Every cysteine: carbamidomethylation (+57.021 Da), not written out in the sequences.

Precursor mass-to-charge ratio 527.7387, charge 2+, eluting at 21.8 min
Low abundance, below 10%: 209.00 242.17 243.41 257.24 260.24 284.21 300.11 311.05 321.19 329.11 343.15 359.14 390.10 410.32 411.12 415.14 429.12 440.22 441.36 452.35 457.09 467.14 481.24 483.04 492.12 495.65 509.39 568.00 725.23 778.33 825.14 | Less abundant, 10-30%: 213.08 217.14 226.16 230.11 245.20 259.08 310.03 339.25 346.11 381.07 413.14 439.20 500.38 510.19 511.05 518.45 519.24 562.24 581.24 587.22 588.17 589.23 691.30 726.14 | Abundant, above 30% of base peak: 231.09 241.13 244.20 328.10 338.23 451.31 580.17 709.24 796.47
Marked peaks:
ion	m/z
y2	338.23
y3	451.31
y4	580.17
y5	709.24
y6	796.47
b2	259.08
b3	346.11
y2-NH3	321.19
y4-H2O	562.24
y5-H2O	691.30
y6-H2O	778.33
b2-H2O	241.13
b3-H2O	328.10
b4-H2O	457.09
a2	231.09
y3+i	452.35
y4+i	581.24
Best match: EESEELYR
Chance of being right: 99%
Competing matches: none in contention
Mods: none; Calculated monoisotopic mass: 1053.4615 Da; Precursor mass error: +1.3 ppm; Intensity explained: 49%; Backbone bonds with an ion: 5 of 7; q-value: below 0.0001; Taxon: Bacillus subtilis

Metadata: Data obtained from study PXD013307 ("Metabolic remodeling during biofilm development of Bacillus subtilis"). The sample is from Bacillus subtilis subsp. subtilis NCIB 3610 = ATCC 6051 = DSM 10. The sample: strain: NCIB 3610; material: pellicle biofilm cells; time: 28 h. Enzyme used for proteolysis: trypsin. MS/MS fragmentation: HCD. Low-resolution MS/MS; allow 0.5 m/z on fragment masses.